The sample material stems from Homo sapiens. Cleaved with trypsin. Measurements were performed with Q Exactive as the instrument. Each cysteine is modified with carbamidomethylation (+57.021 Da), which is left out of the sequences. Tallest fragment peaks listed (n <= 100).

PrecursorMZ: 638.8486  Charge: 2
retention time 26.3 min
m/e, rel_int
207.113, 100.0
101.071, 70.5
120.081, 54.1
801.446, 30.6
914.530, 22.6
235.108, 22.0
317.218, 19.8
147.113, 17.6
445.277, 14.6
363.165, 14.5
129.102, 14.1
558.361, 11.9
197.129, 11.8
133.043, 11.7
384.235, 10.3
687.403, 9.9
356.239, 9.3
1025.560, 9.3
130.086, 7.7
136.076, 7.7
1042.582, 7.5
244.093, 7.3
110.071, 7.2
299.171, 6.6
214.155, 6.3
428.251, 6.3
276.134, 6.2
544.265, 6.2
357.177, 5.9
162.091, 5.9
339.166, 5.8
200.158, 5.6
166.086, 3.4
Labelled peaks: y1 = 147.113; y3 = 317.218; y4 = 445.277; y5 = 558.361; y6 = 687.403; y7 = 801.446; y8 = 914.530; y9 = 1042.582; b2 = 235.108; b3 = 363.165; y1-H2O = 129.102; y1-NH3 = 130.086; y4-NH3 = 428.251; y9-NH3 = 1025.560; a2 = 207.113; internal-NE = 244.093; internal-FQ = 276.134; internal-LQG = 299.171; internal-LNE-H2O = 339.166; internal-LNE = 357.177; Q immonium = 101.071; F immonium = 120.081
Candidates:
#1 SFQLNELQGLK 99%
PTMs: none | Elemental formula: C57H93N15O18 | Monoisotopic mass: 1275.6823 Da | Error: +0.3 ppm | Species: Homo sapiens | Neutral mass: 1275.683 Da | Termini: one end was not made by the enzyme